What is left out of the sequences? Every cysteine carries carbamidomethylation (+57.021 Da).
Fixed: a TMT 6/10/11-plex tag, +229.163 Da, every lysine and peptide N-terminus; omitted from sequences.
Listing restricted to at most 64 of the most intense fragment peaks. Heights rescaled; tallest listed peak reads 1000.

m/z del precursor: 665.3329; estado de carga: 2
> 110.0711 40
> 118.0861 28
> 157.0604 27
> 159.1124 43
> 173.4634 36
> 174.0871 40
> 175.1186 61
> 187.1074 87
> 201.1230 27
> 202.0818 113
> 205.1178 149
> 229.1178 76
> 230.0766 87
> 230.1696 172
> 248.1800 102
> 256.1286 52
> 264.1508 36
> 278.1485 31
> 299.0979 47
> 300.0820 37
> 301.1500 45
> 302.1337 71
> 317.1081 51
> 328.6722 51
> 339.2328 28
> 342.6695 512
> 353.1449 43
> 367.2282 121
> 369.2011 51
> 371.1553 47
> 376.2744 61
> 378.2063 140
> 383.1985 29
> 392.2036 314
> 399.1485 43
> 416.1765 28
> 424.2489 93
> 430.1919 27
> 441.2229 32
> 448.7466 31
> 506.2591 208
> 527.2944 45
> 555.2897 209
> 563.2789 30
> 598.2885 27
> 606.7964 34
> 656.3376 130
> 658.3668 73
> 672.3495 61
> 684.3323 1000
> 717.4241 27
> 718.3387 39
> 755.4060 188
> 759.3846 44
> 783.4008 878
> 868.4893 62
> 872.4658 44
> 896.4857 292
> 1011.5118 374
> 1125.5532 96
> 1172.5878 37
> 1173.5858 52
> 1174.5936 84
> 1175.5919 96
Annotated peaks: 118.0861 y1, 205.1178 y2, 367.2282 b1, 424.2489 b2, 555.2897 b3, 684.3323 b4, 783.4008 b5, 392.2036 b5(2+), 896.4857 b6, 448.7466 b6(2+), 1011.5118 b7, 506.2591 b7(2+), 1125.5532 b8, 563.2789 b8(2+), 606.7964 b9(2+), 187.1074 y2-H2O, 301.1500 y3-H2O, 302.1337 y3-NH3, 416.1765 y4-H2O, 383.1985 b5-H2O(2+), 598.2885 b9-NH3(2+), 339.2328 a1, 527.2944 a3, 656.3376 a4, 755.4060 a5, 868.4893 a6, 174.0871 internal NS-CO, 201.1230 internal EV-CO, 202.0818 internal NS, 229.1178 internal EV, 230.0766 internal DN, 299.0979 internal DNS-H2O, 317.1081 internal DNS, 430.1919 internal LDNS, 110.0711 imm(H), 230.1696 whole tag
Hits:
1. HGMEVLDNSV (prob. 99%)
Modifications: only the fixed ones; Error: -6.4 ppm; Backbone bonds with an ion: 9 of 9; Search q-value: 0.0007; Species: Chaetomium thermophilum; Measured neutral mass: 1328.651 Da; Stretches of unproven order: none
Probable co-eluting peptide: AGAQDSIPWR/2 at m/z 665.36, with 175.1186 y1, 658.3668 y5, 672.3495 b5, 759.3846 b6, 872.4658 b7

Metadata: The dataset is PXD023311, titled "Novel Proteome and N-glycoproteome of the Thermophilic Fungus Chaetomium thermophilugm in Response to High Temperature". Sample species: Thermochaetoides thermophila. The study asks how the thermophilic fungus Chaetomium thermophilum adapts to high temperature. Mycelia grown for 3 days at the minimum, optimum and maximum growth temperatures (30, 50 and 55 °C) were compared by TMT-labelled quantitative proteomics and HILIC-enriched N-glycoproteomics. The sample: strain: CGMCC 3.17990; material: mycelium; medium: CCM medium; time: 3 days growth; temperature: 30, 50 and 55 °C mixed in one TMT set; fraction: 5. Proteolytic enzyme: trypsin. Instrument and fragmentation method: Q Exactive Plus, HCD.